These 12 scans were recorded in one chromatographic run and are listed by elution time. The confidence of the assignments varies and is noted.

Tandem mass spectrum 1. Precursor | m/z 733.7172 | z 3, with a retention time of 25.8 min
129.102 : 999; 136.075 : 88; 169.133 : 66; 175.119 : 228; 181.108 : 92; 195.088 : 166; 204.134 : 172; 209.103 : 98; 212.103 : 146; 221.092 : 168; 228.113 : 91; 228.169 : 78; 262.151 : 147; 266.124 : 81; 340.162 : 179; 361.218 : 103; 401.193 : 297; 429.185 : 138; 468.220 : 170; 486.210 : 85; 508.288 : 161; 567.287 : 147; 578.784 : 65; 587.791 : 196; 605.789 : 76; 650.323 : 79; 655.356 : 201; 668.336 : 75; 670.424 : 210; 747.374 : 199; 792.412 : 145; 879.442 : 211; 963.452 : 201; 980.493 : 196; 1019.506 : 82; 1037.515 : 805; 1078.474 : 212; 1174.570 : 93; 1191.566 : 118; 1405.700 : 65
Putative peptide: VKPNQQVTIIDSEGNTRN[+0.9840]GK (strong, 85%)
Theoretical neutral mass: 2198.1291 Da; Error: +0.3 ppm; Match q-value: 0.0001; From protein: Large ribosomal subunit assembly factor BipA (typA, B4EZC1); Organism: Proteus mirabilis
Annotated peaks:
129.102 : 999 y1-H2O+; 136.075 : 88 unknown; 169.133 : 66 unknown; 175.119 : 228 unknown; 181.108 : 92 unknown; 195.088 : 166 unknown; 204.134 : 172 y2+; 209.103 : 98 unknown; 212.103 : 146 unknown; 221.092 : 168 unknown; 228.113 : 91 unknown; 228.169 : 78 b2+; 262.151 : 147 unknown; 266.124 : 81 unknown; 340.162 : 179 unknown; 361.218 : 103 unknown; 401.193 : 297 unknown; 429.185 : 138 unknown; 468.220 : 170 unknown; 486.210 : 85 unknown; 508.288 : 161 unknown; 567.287 : 147 unknown; 578.784 : 65 unknown; 587.791 : 196 unknown; 605.789 : 76 unknown; 650.323 : 79 unknown; 655.356 : 201 unknown; 668.336 : 75 unknown; 670.424 : 210 unknown; 747.374 : 199 y7+; 792.412 : 145 unknown; 879.442 : 211 unknown; 963.452 : 201 y9+; 980.493 : 196 unknown; 1019.506 : 82 unknown; 1037.515 : 805 unknown; 1078.474 : 212 y10+; 1174.570 : 93 unknown; 1191.566 : 118 y11+; 1405.700 : 65 y13+

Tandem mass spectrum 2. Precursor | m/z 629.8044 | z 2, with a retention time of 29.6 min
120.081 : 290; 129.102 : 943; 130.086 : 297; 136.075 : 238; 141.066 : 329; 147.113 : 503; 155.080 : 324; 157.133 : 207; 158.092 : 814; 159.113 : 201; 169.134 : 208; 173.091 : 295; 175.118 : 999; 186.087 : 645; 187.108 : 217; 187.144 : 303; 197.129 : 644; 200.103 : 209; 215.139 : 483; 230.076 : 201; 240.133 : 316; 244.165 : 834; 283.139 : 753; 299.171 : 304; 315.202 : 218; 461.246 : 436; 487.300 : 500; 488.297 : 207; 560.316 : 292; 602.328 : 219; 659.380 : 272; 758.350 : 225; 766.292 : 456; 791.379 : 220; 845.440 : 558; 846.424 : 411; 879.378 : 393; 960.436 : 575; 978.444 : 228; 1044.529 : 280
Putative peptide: NALNDEN[+0.9840]AGAIR (moderate, 80%)
Annotated peaks:
120.081 : 290 unknown; 129.102 : 943 unknown; 130.086 : 297 unknown; 136.075 : 238 unknown; 141.066 : 329 unknown; 147.113 : 503 unknown; 155.080 : 324 unknown; 157.133 : 207 unknown; 158.092 : 814 a2+; 159.113 : 201 unknown; 169.134 : 208 unknown; 173.091 : 295 unknown; 175.118 : 999 y1+; 186.087 : 645 b2+; 187.108 : 217 unknown; 187.144 : 303 unknown; 197.129 : 644 unknown; 200.103 : 209 int(AGA); 215.139 : 483 unknown; 230.076 : 201 unknown; 240.133 : 316 unknown; 244.165 : 834 unknown; 283.139 : 753 unknown; 299.171 : 304 b3+; 315.202 : 218 unknown; 461.246 : 436 unknown; 487.300 : 500 y5+; 488.297 : 207 unknown; 560.316 : 292 unknown; 602.328 : 219 y6+; 659.380 : 272 unknown; 758.350 : 225 unknown; 766.292 : 456 unknown; 791.379 : 220 unknown; 845.440 : 558 unknown; 846.424 : 411 unknown; 879.378 : 393 unknown; 960.436 : 575 y9+; 978.444 : 228 unknown; 1044.529 : 280 unknown

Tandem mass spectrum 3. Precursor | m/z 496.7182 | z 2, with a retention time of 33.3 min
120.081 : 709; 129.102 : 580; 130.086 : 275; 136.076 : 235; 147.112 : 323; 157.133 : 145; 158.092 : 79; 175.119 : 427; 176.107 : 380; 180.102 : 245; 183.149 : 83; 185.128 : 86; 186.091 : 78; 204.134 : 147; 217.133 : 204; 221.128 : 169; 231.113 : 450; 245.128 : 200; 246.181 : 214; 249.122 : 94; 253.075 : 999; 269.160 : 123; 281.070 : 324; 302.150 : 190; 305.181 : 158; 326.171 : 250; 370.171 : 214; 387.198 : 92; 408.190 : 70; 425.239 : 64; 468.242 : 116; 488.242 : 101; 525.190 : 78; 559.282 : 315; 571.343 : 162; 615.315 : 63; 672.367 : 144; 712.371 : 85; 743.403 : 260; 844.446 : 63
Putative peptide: C[+39.9949]HPFYTGK (moderate, 75%)
Annotated peaks:
120.081 : 709 imm F; 129.102 : 580 y1-H2O+; 130.086 : 275 y1-NH3+; 136.076 : 235 imm Y; 147.112 : 323 y1+; 157.133 : 145 unknown; 158.092 : 79 unknown; 175.119 : 427 unknown; 176.107 : 380 unknown; 180.102 : 245 unknown; 183.149 : 83 unknown; 185.128 : 86 unknown; 186.091 : 78 unknown; 204.134 : 147 y2+; 217.133 : 204 unknown; 221.128 : 169 unknown; 231.113 : 450 unknown; 245.128 : 200 unknown; 246.181 : 214 unknown; 249.122 : 94 unknown; 253.075 : 999 a2+; 269.160 : 123 unknown; 281.070 : 324 b2+; 302.150 : 190 unknown; 305.181 : 158 y3+; 326.171 : 250 unknown; 370.171 : 214 unknown; 387.198 : 92 unknown; 408.190 : 70 int(PFY); 425.239 : 64 unknown; 468.242 : 116 y4+; 488.242 : 101 unknown; 525.190 : 78 b4+; 559.282 : 315 unknown; 571.343 : 162 unknown; 615.315 : 63 y5+; 672.367 : 144 unknown; 712.371 : 85 y6+; 743.403 : 260 unknown; 844.446 : 63 unknown

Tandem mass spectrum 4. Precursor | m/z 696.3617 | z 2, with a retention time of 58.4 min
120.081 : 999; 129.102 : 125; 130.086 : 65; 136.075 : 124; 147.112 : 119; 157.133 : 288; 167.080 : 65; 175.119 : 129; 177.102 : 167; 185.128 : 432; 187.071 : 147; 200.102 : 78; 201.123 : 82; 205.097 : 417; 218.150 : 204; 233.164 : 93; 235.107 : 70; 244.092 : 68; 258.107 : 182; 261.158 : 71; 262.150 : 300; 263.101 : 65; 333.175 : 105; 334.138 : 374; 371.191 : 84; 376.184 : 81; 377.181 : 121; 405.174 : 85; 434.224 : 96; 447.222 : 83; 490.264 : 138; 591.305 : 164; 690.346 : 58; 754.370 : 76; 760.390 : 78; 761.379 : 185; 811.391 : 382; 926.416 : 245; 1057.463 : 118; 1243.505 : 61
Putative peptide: IAADFIAQQTN[+0.9840]AK (very strong, 99%)
Theoretical neutral mass: 1390.7092 Da; Error: -0.3 ppm; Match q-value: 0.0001; From protein: Aminotransferase (aspC, B4EVB7); Organism: Proteus mirabilis
Annotated peaks:
120.081 : 999 imm F; 129.102 : 125 y1-H2O+; 130.086 : 65 y1-NH3+; 136.075 : 124 unknown; 147.112 : 119 y1+; 157.133 : 288 a2+; 167.080 : 65 unknown; 175.119 : 129 unknown; 177.102 : 167 unknown; 185.128 : 432 b2+; 187.071 : 147 unknown; 200.102 : 78 unknown; 201.123 : 82 y2-NH3+; 205.097 : 417 unknown; 218.150 : 204 y2+; 233.164 : 93 unknown; 235.107 : 70 unknown; 244.092 : 68 unknown; 258.107 : 182 int(AAD); 261.158 : 71 unknown; 262.150 : 300 unknown; 263.101 : 65 unknown; 333.175 : 105 y3+; 334.138 : 374 int(ADF); 371.191 : 84 b4+; 376.184 : 81 int(DFI); 377.181 : 121 unknown; 405.174 : 85 int(AADF); 434.224 : 96 y4+; 447.222 : 83 int(ADFI); 490.264 : 138 unknown; 591.305 : 164 unknown; 690.346 : 58 y6+; 754.370 : 76 unknown; 760.390 : 78 unknown; 761.379 : 185 y7+; 811.391 : 382 unknown; 926.416 : 245 unknown; 1057.463 : 118 unknown; 1243.505 : 61 unknown

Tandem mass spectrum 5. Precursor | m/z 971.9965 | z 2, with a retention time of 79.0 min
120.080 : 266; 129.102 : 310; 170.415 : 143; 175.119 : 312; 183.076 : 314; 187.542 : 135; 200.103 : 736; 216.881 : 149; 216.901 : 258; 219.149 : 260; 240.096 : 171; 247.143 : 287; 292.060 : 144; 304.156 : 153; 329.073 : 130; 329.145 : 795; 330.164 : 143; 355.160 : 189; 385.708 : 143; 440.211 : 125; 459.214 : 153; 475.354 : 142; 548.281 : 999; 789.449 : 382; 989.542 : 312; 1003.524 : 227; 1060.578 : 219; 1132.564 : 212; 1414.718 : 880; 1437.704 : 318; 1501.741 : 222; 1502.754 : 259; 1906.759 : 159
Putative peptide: AQELSPEQAAELKPFER (very strong, 99%)
Theoretical neutral mass: 1941.9796 Da; Error: -0.6 ppm; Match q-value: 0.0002; From protein: Exported protein (PMI1199, B4ETS9); Organism: Proteus mirabilis
Annotated peaks:
120.080 : 266 imm F; 129.102 : 310 unknown; 170.415 : 143 unknown; 175.119 : 312 y1+; 183.076 : 314 b2-NH3+; 187.542 : 135 unknown; 200.103 : 736 b2+; 216.881 : 149 unknown; 216.901 : 258 unknown; 219.149 : 260 unknown; 240.096 : 171 unknown; 247.143 : 287 unknown; 292.060 : 144 unknown; 304.156 : 153 y2+; 329.073 : 130 unknown; 329.145 : 795 b3+; 330.164 : 143 int(ELS); 355.160 : 189 int(PEQ); 385.708 : 143 unknown; 440.211 : 125 unknown; 459.214 : 153 unknown; 475.354 : 142 unknown; 548.281 : 999 y4+; 789.449 : 382 y6+; 989.542 : 312 y8+; 1003.524 : 227 unknown; 1060.578 : 219 y9+; 1132.564 : 212 unknown; 1414.718 : 880 y12+; 1437.704 : 318 unknown; 1501.741 : 222 y13+; 1502.754 : 259 y13+ M+1; 1906.759 : 159 unknown

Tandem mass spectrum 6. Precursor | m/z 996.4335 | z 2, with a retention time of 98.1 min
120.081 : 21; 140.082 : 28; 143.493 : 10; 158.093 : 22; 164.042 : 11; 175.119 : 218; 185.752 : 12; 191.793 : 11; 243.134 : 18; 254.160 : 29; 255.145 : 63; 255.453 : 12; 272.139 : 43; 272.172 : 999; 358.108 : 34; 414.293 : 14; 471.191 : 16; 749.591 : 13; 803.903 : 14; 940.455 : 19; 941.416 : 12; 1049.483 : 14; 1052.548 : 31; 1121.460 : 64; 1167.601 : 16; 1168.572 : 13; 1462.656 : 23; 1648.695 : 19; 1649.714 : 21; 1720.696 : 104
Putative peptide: C[+39.9949]DVLEPGTMQGYDRDPR (weak, 40%)
Annotated peaks:
120.081 : 21 unknown; 140.082 : 28 unknown; 143.493 : 10 unknown; 158.093 : 22 y1-NH3+; 164.042 : 11 unknown; 175.119 : 218 y1+; 185.752 : 12 unknown; 191.793 : 11 unknown; 243.134 : 18 int(LE); 254.160 : 29 y2-H2O+; 255.145 : 63 y2-NH3+; 255.453 : 12 unknown; 272.139 : 43 unknown; 272.172 : 999 y2+; 358.108 : 34 b3+; 414.293 : 14 unknown; 471.191 : 16 b4+; 749.591 : 13 unknown; 803.903 : 14 unknown; 940.455 : 19 unknown; 941.416 : 12 unknown; 1049.483 : 14 unknown; 1052.548 : 31 unknown; 1121.460 : 64 unknown; 1167.601 : 16 unknown; 1168.572 : 13 unknown; 1462.656 : 23 unknown; 1648.695 : 19 unknown; 1649.714 : 21 unknown; 1720.696 : 104 b15+

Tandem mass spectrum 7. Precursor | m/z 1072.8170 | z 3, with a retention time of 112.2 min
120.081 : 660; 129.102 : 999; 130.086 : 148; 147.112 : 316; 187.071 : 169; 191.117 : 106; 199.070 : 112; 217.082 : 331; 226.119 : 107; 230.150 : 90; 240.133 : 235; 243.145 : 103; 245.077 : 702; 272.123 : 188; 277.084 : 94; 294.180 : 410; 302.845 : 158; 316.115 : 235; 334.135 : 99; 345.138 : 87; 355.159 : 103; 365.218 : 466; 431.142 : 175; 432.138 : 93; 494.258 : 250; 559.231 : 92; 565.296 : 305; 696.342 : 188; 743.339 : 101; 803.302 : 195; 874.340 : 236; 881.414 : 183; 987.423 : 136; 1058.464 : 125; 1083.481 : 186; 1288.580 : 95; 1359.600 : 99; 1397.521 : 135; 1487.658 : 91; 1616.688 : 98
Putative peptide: DEADEKDAIASVNNKEEAGFSN[+0.9840]NAMAEAFK (strong, 95%)
Theoretical neutral mass: 3215.4201 Da; Error: +2.8 ppm; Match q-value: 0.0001; From protein: 30S ribosomal protein S1 (rpsA, B4ET27); Organism: Proteus mirabilis
Annotated peaks:
120.081 : 660 imm F; 129.102 : 999 y1-H2O+; 130.086 : 148 y1-NH3+; 147.112 : 316 y1+; 187.071 : 169 int(AD); 191.117 : 106 unknown; 199.070 : 112 unknown; 217.082 : 331 a2+; 226.119 : 107 unknown; 230.150 : 90 unknown; 240.133 : 235 unknown; 243.145 : 103 int(NK); 245.077 : 702 b2+; 272.123 : 188 int(AEA); 277.084 : 94 unknown; 294.180 : 410 y2+; 302.845 : 158 unknown; 316.115 : 235 b3+; 334.135 : 99 unknown; 345.138 : 87 unknown; 355.159 : 103 unknown; 365.218 : 466 y3+; 431.142 : 175 b4+; 432.138 : 93 unknown; 494.258 : 250 y4+; 559.231 : 92 unknown; 565.296 : 305 y5+; 696.342 : 188 y6+; 743.339 : 101 unknown; 803.302 : 195 b7+; 874.340 : 236 b8+; 881.414 : 183 y8+; 987.423 : 136 b9+; 1058.464 : 125 b10+; 1083.481 : 186 y10+; 1288.580 : 95 unknown; 1359.600 : 99 unknown; 1397.521 : 135 unknown; 1487.658 : 91 y14+; 1616.688 : 98 y15+

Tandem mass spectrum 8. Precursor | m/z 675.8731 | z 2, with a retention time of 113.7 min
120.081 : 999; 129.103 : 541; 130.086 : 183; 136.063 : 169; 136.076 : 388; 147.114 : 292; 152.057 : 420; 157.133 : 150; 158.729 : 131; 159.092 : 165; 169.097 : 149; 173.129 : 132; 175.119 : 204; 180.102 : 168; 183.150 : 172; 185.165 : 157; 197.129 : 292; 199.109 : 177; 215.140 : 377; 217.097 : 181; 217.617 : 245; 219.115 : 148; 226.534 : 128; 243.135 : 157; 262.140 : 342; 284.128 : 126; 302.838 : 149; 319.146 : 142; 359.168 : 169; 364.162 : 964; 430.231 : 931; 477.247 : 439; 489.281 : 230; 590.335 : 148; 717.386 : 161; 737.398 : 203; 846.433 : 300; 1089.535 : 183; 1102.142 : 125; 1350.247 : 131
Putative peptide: [+26.0157]-EAHIIFAIPADK (strong, 85%)
Theoretical neutral mass: 1349.7343 Da; Error: -2.0 ppm; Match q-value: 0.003; From protein: Cytosol non-specific dipeptidase (pepD, B4EUU6); Organism: Proteus mirabilis
Annotated peaks:
120.081 : 999 imm F; 129.103 : 541 y1-H2O+; 130.086 : 183 y1-NH3+; 136.063 : 169 unknown; 136.076 : 388 unknown; 147.114 : 292 y1+; 152.057 : 420 unknown; 157.133 : 150 unknown; 158.729 : 131 unknown; 159.092 : 165 unknown; 169.097 : 149 int(PA); 173.129 : 132 unknown; 175.119 : 204 unknown; 180.102 : 168 unknown; 183.150 : 172 unknown; 185.165 : 157 unknown; 197.129 : 292 unknown; 199.109 : 177 a2+; 215.140 : 377 unknown; 217.097 : 181 unknown; 217.617 : 245 unknown; 219.115 : 148 int(FA); 226.534 : 128 unknown; 243.135 : 157 unknown; 262.140 : 342 y2+; 284.128 : 126 unknown; 302.838 : 149 unknown; 319.146 : 142 unknown; 359.168 : 169 unknown; 364.162 : 964 b3+; 430.231 : 931 y4+; 477.247 : 439 b4+; 489.281 : 230 unknown; 590.335 : 148 b5+; 717.386 : 161 unknown; 737.398 : 203 b6+; 846.433 : 300 unknown; 1089.535 : 183 unknown; 1102.142 : 125 unknown; 1350.247 : 131 unknown

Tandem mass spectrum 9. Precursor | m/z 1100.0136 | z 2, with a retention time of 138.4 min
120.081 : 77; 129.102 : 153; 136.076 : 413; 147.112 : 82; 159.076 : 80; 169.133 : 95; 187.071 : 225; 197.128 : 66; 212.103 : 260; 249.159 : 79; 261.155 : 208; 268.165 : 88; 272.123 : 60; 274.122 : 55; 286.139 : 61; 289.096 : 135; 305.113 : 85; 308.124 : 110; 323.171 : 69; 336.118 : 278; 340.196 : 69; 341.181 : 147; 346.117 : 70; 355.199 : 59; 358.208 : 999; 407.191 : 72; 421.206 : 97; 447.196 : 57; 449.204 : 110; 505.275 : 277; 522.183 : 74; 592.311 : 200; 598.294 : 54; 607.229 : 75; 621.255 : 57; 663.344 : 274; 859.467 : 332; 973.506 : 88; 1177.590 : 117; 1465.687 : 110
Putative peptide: GEVN[+0.9840]GYIC[+57.0215]QGFNPVASFPNK (strong, 90%)
Theoretical neutral mass: 2198.0103 Da; Error: +1.1 ppm; From protein: Formate dehydrogenase-O, major subunit (fdoG, B4F0S4); Organism: Proteus mirabilis
Annotated peaks:
120.081 : 77 imm F; 129.102 : 153 y1-H2O+; 136.076 : 413 imm Y; 147.112 : 82 y1+; 159.076 : 80 a2+; 169.133 : 95 int(PV-CO); 187.071 : 225 b2+; 197.128 : 66 int(PV); 212.103 : 260 int(NP); 249.159 : 79 unknown; 261.155 : 208 y2+; 268.165 : 88 int(PVA); 272.123 : 60 int(VN[+0.9840]G); 274.122 : 55 int(IC[+57.0215]); 286.139 : 61 b3+; 289.096 : 135 int(C[+57.0215]Q); 305.113 : 85 unknown; 308.124 : 110 unknown; 323.171 : 69 unknown; 336.118 : 278 int(N[+0.9840]GY); 340.196 : 69 y3-H2O+; 341.181 : 147 y3-NH3+; 346.117 : 70 int(C[+57.0215]QG); 355.199 : 59 int(PVAS); 358.208 : 999 y3+; 407.191 : 72 unknown; 421.206 : 97 unknown; 447.196 : 57 int(QGFN); 449.204 : 110 int(N[+0.9840]GYI); 505.275 : 277 y4+; 522.183 : 74 unknown; 592.311 : 200 y5+; 598.294 : 54 unknown; 607.229 : 75 unknown; 621.255 : 57 b6+; 663.344 : 274 y6+; 859.467 : 332 y8+; 973.506 : 88 y9+; 1177.590 : 117 y11+; 1465.687 : 110 y13+

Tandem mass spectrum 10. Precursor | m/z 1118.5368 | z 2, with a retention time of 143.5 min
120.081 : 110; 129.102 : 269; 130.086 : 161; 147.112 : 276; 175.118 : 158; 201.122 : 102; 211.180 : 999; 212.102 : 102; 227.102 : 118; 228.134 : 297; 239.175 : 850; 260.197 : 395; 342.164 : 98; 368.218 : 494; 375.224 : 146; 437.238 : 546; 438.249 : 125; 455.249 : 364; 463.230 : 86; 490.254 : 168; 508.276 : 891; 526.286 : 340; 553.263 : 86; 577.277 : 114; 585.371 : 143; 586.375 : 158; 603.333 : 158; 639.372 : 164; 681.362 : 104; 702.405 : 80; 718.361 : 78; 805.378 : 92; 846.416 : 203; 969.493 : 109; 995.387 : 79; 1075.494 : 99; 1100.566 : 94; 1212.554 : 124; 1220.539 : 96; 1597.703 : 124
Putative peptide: [+26.0157]-VLESAIANAEHNDGADIDDLK (strong, 90%)
Theoretical neutral mass: 2235.0655 Da; Error: -2.9 ppm; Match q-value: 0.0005; From protein: Large ribosomal subunit protein uL22 (rplV, B4F1I9); Organism: Proteus mirabilis
Annotated peaks:
120.081 : 110 unknown; 129.102 : 269 y1-H2O+; 130.086 : 161 y1-NH3+; 147.112 : 276 y1+; 175.118 : 158 unknown; 201.122 : 102 unknown; 211.180 : 999 a2+; 212.102 : 102 unknown; 227.102 : 118 unknown; 228.134 : 297 unknown; 239.175 : 850 b2+; 260.197 : 395 y2+; 342.164 : 98 unknown; 368.218 : 494 b3+; 375.224 : 146 y3+; 437.238 : 546 b4-H2O+; 438.249 : 125 unknown; 455.249 : 364 b4+; 463.230 : 86 unknown; 490.254 : 168 y4+; 508.276 : 891 b5-H2O+; 526.286 : 340 b5+; 553.263 : 86 unknown; 577.277 : 114 unknown; 585.371 : 143 unknown; 586.375 : 158 unknown; 603.333 : 158 y5+; 639.372 : 164 b6+; 681.362 : 104 unknown; 702.405 : 80 unknown; 718.361 : 78 y6+; 805.378 : 92 unknown; 846.416 : 203 y8+; 969.493 : 109 unknown; 995.387 : 79 unknown; 1075.494 : 99 y10+; 1100.566 : 94 unknown; 1212.554 : 124 y11+; 1220.539 : 96 unknown; 1597.703 : 124 y15+

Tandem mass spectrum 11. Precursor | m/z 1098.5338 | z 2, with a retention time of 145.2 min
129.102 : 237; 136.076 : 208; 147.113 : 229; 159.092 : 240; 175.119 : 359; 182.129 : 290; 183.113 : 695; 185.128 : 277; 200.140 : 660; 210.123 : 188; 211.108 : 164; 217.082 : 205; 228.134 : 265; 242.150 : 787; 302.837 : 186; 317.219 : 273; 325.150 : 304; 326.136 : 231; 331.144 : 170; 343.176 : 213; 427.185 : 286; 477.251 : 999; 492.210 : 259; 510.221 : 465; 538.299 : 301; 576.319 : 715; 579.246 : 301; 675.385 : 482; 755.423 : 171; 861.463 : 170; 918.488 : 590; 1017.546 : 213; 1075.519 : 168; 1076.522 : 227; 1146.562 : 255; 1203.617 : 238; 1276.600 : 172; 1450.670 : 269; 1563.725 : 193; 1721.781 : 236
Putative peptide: QVDTTSLSC[+57.0215]GEVGWVVC[+57.0215]GIK selected as M+1 (very strong, 99%)
Theoretical neutral mass: 2194.0398 Da; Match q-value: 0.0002; From protein: Elongation factor 4 (lepA, B4F049); Organism: Proteus mirabilis
Annotated peaks:
129.102 : 237 y1-H2O+; 136.076 : 208 unknown; 147.113 : 229 y1+; 159.092 : 240 imm W; 175.119 : 359 unknown; 182.129 : 290 unknown; 183.113 : 695 unknown; 185.128 : 277 unknown; 200.140 : 660 a2+; 210.123 : 188 b2-H2O+; 211.108 : 164 b2-NH3+; 217.082 : 205 int(DT); 228.134 : 265 b2+; 242.150 : 787 unknown; 302.837 : 186 unknown; 317.219 : 273 y3+; 325.150 : 304 b3-H2O+; 326.136 : 231 b3-NH3+; 331.144 : 170 int(C[+57.0215]GI); 343.176 : 213 int(VGW); 427.185 : 286 b4-NH3+; 477.251 : 999 y4+; 492.210 : 259 unknown; 510.221 : 465 unknown; 538.299 : 301 unknown; 576.319 : 715 y5+; 579.246 : 301 unknown; 675.385 : 482 y6+; 755.423 : 171 unknown; 861.463 : 170 y7+; 918.488 : 590 y8+; 1017.546 : 213 y9+; 1075.519 : 168 unknown; 1076.522 : 227 unknown; 1146.562 : 255 unknown; 1203.617 : 238 y11+; 1276.600 : 172 unknown; 1450.670 : 269 y13+; 1563.725 : 193 unknown; 1721.781 : 236 unknown

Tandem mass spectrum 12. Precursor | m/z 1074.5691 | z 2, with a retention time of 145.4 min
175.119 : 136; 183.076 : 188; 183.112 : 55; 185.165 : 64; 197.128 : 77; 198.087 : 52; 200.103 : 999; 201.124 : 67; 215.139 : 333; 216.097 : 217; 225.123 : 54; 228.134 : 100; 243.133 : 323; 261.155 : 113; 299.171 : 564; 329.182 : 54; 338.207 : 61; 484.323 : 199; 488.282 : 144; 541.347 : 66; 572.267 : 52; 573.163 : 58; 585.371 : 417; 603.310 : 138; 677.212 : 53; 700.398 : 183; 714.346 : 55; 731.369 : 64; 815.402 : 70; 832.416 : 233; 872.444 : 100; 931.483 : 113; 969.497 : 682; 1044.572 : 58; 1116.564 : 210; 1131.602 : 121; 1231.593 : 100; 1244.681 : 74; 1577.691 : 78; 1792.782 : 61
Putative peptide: AQVINTNYLSLVTQN[+0.9840]NLNK (very strong, 98%)
Theoretical neutral mass: 2147.1222 Da; Error: +0.7 ppm; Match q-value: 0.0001
Annotated peaks:
175.119 : 136 unknown; 183.076 : 188 b2-NH3+; 183.112 : 55 int(LS-H2O); 185.165 : 64 unknown; 197.128 : 77 unknown; 198.087 : 52 int(NT-H2O); 200.103 : 999 b2+; 201.124 : 67 int(LS); 215.139 : 333 unknown; 216.097 : 217 int(NT); 225.123 : 54 unknown; 228.134 : 100 int(QV); 243.133 : 323 unknown; 261.155 : 113 y2+; 299.171 : 564 b3+; 329.182 : 54 int(INT); 338.207 : 61 unknown; 484.323 : 199 unknown; 488.282 : 144 y4+; 541.347 : 66 unknown; 572.267 : 52 unknown; 573.163 : 58 unknown; 585.371 : 417 unknown; 603.310 : 138 y5+; 677.212 : 53 unknown; 700.398 : 183 unknown; 714.346 : 55 y6-NH3+; 731.369 : 64 y6+; 815.402 : 70 unknown; 832.416 : 233 y7+; 872.444 : 100 unknown; 931.483 : 113 y8+; 969.497 : 682 unknown; 1044.572 : 58 y9+; 1116.564 : 210 unknown; 1131.602 : 121 y10+; 1231.593 : 100 unknown; 1244.681 : 74 y11+; 1577.691 : 78 unknown; 1792.782 : 61 unknown

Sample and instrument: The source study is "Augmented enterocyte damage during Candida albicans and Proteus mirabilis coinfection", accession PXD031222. Organisms in this study: Candida albicans and Proteus mirabilis HI4320. Experimental condition: strain: HI4320; medium: KBM cell culture medium; treatment: none (unconditioned medium); time: 5 h. Digested with trypsin. The measurements were made on Q Exactive HF.